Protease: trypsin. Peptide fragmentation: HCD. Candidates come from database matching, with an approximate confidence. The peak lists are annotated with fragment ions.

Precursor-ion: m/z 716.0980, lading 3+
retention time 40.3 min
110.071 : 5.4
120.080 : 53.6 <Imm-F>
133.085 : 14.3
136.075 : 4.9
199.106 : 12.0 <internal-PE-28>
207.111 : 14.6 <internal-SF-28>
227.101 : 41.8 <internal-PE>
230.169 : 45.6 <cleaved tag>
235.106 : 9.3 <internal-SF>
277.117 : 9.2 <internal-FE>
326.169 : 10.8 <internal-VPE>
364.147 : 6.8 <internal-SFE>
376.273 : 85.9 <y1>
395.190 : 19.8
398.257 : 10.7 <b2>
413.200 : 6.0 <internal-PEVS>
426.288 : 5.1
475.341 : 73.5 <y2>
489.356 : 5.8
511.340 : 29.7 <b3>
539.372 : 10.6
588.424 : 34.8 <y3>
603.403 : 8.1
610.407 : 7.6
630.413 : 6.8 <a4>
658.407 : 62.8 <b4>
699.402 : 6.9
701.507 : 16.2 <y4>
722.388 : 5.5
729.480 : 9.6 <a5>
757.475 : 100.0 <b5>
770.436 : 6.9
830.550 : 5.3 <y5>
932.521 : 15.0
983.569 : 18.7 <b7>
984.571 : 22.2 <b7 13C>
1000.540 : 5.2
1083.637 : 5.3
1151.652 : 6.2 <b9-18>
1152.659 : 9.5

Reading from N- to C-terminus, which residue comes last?
K, that is, lysine.

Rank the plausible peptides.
{"[TMT6plex]-PALFVPEVSFELLVK[TMT6plex]": "99%"}

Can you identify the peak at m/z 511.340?
m/z 511.340 represents b3, namely the first 3 residues (PAL), charge 1+.